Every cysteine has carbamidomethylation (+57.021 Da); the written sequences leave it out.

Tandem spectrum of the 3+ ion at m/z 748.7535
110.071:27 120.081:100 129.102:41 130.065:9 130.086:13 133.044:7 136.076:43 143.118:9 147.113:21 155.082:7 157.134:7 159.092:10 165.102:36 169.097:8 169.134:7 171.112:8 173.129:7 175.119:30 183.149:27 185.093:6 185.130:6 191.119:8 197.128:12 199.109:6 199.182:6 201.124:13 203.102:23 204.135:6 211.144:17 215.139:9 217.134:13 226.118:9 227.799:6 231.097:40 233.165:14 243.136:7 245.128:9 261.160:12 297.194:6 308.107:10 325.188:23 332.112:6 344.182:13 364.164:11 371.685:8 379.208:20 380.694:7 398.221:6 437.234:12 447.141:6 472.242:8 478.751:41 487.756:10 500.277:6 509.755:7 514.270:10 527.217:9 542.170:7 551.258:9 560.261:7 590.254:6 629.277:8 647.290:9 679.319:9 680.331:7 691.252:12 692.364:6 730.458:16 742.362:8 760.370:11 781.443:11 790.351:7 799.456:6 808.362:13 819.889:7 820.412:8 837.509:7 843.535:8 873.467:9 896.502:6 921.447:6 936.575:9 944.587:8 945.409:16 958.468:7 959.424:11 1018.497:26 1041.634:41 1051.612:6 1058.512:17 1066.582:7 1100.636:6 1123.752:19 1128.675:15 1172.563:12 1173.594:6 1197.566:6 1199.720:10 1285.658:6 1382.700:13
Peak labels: 175.119 -> y(1)+; 730.458 -> y(6)+; 843.535 -> y(7)+; 944.587 -> y(8)+; 1041.634 -> y(9)+; 1128.675 -> y(10)+; 1199.720 -> y(11)+; 231.097 -> b(4)++; 560.261 -> b(5)+; 647.290 -> b(6)+; 760.370 -> b(7)+; 380.694 -> b(7)++; 873.467 -> b(8)+; 437.234 -> b(8)++; 487.756 -> b(9)++; 629.277 -> b(6)-H2O+; 742.362 -> b(7)-H2O+; 371.685 -> b(7)-H2O++; 478.751 -> b(9)-H2O++; 514.270 -> b(10)-H2O++; 692.364 -> b(14)-H2O++; 110.071 -> imm H
Peptide matches:
  HDHAVSLLTAASPTISLLLER (prob. 0.90)
Modified residues: none
Formula: C99H166N28O31
Precursor error: +5.0 ppm
Intensity explained: 26%
Cleavages seen: 13 of 20
Source protein: Protein scribble homolog (Scrib, Q80U72)
Observed mass: 2243.239 Da
Order not shown by the fragments: H1-A4, S16-E20

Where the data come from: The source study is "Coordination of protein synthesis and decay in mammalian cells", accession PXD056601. The sample derives from Mus musculus. Proteolysis was carried out with trypsin. Mass spectrometer: Orbitrap Exploris 480. Fragmentation method: HCD.